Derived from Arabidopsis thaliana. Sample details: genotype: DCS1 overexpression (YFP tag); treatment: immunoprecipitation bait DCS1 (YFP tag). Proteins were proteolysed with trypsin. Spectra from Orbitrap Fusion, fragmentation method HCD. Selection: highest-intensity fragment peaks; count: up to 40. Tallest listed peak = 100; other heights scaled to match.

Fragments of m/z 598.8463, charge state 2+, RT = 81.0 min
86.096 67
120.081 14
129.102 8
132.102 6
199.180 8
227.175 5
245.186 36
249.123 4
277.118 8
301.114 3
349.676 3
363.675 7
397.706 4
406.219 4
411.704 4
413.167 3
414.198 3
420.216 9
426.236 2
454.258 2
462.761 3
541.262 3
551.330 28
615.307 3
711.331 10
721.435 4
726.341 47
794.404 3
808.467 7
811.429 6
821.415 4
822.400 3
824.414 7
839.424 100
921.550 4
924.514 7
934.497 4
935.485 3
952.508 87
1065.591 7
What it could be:
1) KPAEDGQLIIL	99%
PTMs: none; Molecular formula: C54H93N13O17; Calculated monoisotopic mass: 1195.6812 Da; Mass error: -2.7 ppm; Bond coverage: 6 of 10; Neutral mass: 1195.678 Da; Specificity: one end was not made by the enzyme; Stretches of unproven order: K1-E4, G6-Q7
Fragment ions:
132.102  y1
245.186  y2
426.236  b4
541.262  b5
726.341  b7
363.675  b7^2+
839.424  b8
420.216  b8^2+
952.508  b9
1065.591  b10
227.175  y2-H2O
821.415  b8-H2O
822.400  b8-NH3
411.704  b8-NH3^2+
934.497  b9-H2O
935.485  b9-NH3
811.429  a8
924.514  a9
301.114  int DGQ
413.167  int PAED
414.198  int DGQL
86.096  imm. L/I